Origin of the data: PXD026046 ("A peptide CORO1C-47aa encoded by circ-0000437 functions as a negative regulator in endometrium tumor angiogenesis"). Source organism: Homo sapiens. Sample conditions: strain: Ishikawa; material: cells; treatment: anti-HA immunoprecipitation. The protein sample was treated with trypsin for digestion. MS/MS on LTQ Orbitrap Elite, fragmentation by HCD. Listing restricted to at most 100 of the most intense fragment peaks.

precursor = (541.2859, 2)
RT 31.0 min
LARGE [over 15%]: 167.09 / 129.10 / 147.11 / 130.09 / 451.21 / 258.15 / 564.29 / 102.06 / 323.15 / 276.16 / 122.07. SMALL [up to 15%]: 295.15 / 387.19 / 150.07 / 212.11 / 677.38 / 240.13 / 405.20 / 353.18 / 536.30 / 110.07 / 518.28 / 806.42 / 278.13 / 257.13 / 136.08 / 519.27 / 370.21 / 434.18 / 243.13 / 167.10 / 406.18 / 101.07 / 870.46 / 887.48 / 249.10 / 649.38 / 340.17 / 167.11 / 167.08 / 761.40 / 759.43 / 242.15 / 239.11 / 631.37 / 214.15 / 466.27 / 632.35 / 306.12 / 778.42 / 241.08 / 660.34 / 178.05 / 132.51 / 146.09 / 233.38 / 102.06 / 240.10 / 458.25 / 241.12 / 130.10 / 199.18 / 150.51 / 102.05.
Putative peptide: (+57.02)-HQQLLEEK [0.80]; H(+57.02)QQLLEEK [0.10]
The doubt is over which residue is modified.
Source protein: Myosin-10 (MYH10, P35580)
Fragment annotation for the first candidate:
  101.07 imm(Q)
  102.06 imm(E)
  110.07 imm(H)
  129.10 y1-H2O
  130.09 y1-NH3
  147.11 y1
  167.09 a1
  214.15 int. QL-CO
  242.15 int. QL
  243.13 int. LE
  257.13 int. QQ
  258.15 y2-H2O
  276.16 y2
  295.15 a2
  306.12 b2-NH3
  323.15 b2
  370.21 int. QQL
  387.19 y3-H2O
  405.20 y3
  434.18 b3-NH3
  451.21 b3
  518.28 y4
  536.30 a4
  564.29 b4
  631.37 y5
  649.38 a5
  660.34 b5-NH3
  677.38 b5
  759.43 y6
  778.42 a6
  806.42 b6
  870.46 y7-NH3
  887.48 y7